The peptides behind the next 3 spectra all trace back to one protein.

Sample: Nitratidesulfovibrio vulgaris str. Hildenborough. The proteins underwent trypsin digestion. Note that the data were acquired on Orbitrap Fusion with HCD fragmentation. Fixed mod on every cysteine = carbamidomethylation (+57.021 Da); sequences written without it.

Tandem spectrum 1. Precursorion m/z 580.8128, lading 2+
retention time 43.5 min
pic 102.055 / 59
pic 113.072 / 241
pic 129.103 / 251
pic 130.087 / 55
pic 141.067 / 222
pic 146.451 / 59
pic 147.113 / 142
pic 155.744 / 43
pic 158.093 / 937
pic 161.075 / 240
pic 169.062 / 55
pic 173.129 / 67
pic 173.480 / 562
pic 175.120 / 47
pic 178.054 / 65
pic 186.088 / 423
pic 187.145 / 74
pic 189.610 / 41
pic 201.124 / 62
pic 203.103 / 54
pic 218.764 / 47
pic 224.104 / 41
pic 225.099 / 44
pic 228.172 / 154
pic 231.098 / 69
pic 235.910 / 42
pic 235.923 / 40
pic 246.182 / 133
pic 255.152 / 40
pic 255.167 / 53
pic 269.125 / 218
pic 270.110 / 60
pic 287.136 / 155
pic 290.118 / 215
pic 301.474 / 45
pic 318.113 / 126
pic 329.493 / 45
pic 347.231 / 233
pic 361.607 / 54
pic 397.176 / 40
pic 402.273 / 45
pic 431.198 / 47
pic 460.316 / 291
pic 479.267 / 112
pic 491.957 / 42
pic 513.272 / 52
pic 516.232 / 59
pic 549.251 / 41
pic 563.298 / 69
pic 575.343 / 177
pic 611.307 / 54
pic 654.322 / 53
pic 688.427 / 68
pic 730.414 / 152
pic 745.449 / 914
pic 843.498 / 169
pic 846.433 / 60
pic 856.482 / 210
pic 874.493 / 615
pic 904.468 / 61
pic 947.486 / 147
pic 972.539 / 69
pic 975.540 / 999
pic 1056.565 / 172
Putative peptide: NATEGLDLTVK [near certain]
Matched peaks: y1 +K at 147.113, y2 +V at 246.182, y3 +T at 347.231, y4 +L at 460.316, y5 +D at 575.343, y6 +L at 688.427, y7 +G at 745.449, y8 +E at 874.493, y9 +T at 975.540, b2 +NA at 186.088, b3 +T at 287.136, y1-H2O at 129.103, y1-NH3 at 130.087, y2-H2O at 228.172, y8-H2O at 856.482, y9-H2O^2 at 479.267, b2-NH3 at 169.062, b3-H2O at 269.125, b3-NH3 at 270.110, a2 at 158.093, internal TV-CO at 173.129, internal TV at 201.124, internal TE-CO at 203.103, internal TE at 231.098, imm(E) at 102.055

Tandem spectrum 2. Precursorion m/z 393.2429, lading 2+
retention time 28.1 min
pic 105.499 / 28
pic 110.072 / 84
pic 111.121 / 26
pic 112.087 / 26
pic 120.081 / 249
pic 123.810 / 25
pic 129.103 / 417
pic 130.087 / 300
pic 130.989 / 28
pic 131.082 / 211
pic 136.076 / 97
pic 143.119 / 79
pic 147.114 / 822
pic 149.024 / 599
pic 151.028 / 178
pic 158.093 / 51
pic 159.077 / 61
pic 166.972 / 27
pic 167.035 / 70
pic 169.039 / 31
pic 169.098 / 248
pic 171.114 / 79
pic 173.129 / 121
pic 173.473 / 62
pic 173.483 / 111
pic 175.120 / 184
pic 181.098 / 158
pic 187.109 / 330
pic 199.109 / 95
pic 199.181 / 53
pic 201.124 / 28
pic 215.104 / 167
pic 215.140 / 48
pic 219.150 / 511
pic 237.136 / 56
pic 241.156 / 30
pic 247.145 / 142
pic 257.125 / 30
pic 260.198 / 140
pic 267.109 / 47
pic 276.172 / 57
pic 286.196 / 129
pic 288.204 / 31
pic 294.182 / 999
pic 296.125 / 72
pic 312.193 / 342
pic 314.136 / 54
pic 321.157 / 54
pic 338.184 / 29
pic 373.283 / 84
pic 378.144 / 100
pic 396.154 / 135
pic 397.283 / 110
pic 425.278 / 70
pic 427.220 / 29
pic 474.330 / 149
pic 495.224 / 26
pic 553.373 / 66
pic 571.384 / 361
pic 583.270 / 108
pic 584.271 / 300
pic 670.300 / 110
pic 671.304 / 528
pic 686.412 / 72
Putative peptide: VDPTLIK [near certain]
Matched peaks: y1 +K at 147.114, y2 +I at 260.198, y3 +L at 373.283, y4 +T at 474.330, y5 +P at 571.384, y5^2 at 286.196, y6 +D at 686.412, b2 +VD at 215.104, y1-H2O at 129.103, y1-NH3 at 130.087, y5-H2O at 553.373, a2 at 187.109, internal PTL-H2O at 294.182, internal DPT-H2O at 296.125, internal PTL at 312.193, internal DPT at 314.136, internal PTLI at 425.278, internal DPTL at 427.220

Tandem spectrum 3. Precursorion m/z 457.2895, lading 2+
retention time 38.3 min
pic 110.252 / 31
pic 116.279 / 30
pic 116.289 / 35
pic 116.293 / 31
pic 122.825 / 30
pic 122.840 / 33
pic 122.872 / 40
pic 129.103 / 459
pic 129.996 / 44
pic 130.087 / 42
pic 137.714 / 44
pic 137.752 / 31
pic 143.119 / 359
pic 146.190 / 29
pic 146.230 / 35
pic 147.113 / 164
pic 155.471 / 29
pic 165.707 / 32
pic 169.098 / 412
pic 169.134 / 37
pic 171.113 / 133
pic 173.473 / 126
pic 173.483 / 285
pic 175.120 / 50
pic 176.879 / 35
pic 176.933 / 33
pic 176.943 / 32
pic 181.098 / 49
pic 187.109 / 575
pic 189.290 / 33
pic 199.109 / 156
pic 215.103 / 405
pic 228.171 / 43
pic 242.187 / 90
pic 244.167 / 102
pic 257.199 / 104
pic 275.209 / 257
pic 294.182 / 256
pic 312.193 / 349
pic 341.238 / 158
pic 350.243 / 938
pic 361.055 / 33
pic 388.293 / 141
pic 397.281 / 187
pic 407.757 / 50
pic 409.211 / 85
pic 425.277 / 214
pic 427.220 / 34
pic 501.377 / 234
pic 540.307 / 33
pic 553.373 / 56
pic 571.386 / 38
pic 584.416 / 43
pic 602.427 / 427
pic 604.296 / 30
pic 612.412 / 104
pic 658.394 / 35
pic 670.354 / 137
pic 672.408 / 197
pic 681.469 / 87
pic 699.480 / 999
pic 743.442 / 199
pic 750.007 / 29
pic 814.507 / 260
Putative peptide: VDPTLIKK [near certain]
Matched peaks: y1 +K at 147.113, y2 +K at 275.209, y3 +I at 388.293, y4 +L at 501.377, y5 +T at 602.427, y6 +P at 699.480, y6^2 at 350.243, y7 +D at 814.507, y7^2 at 407.757, b2 +VD at 215.103, y1-H2O at 129.103, y1-NH3 at 130.087, y2-H2O at 257.199, y5-H2O at 584.416, y6-H2O at 681.469, y6-H2O^2 at 341.238, a2 at 187.109, internal PT-CO at 171.113, internal PT-H2O at 181.098, internal PT at 199.109, internal IK at 242.187, internal PTL-H2O at 294.182, internal PTL at 312.193, internal PTLI at 425.277, internal DPTL at 427.220, internal PTLIK at 553.373

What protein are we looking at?
Large ribosomal subunit protein uL1 (rplA, Q727D0).

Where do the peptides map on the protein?
NATEGLDLTVK (10-20), VDPTLIK (224-230), VDPTLIKK (224-231).

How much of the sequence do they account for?
The peptides include 19 of the 235 residues of the protein (8%).